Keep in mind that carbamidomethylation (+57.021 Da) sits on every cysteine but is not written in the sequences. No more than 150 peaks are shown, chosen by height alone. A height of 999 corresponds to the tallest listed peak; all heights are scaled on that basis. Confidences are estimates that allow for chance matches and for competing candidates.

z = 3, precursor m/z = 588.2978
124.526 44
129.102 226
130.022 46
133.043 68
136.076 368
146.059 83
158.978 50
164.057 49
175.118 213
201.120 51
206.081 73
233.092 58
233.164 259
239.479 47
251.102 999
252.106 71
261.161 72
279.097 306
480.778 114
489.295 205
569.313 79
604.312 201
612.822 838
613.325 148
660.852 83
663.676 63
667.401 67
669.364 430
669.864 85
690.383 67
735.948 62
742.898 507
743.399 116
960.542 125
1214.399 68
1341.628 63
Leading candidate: DYFISCPGRGHGKLR (confident, 99%)
Molecular formula: C77H119N25O21S
Monoisotopic mass: 1761.8733 Da
Precursor mass error: -1.0 ppm
Matched intensity: 84%
Bonds covered: 7 of 14
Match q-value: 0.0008
Protein match: Hemopexin (Hpx, P20059)
Protein positions: 225-239
Order not shown by the fragments: D1-Y2, P7-R9, G10-L14
Ion assignments: 133.043 -> immonium C(cam), 136.076 -> immonium Y, 175.118 -> y1, 233.164 -> internal FI-CO, 251.102 -> a2, 252.106 -> a2 13C, 261.161 -> internal FI, 279.097 -> b2, 480.778 -> y9-NH3^2, 489.295 -> y9^2, 569.313 -> y10^2, 604.312 -> y11-NH3^2, 612.822 -> y11^2, 613.325 -> y11^2 13C, 660.852 -> y12-NH3^2, 667.401 -> y6, 669.364 -> y12^2, 669.864 -> y12^2 13C, 742.898 -> y13^2, 743.399 -> y13^2 13C, 960.542 -> y9-NH3

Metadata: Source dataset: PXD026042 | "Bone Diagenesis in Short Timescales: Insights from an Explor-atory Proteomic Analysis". The biological material was derived from Rattus rattus. Sample details: material: limb bone; extract: acid-insoluble guanidine hydrochloride extract. Proteins were cut into peptides with trypsin. Acquisition instrument: Q Exactive HF.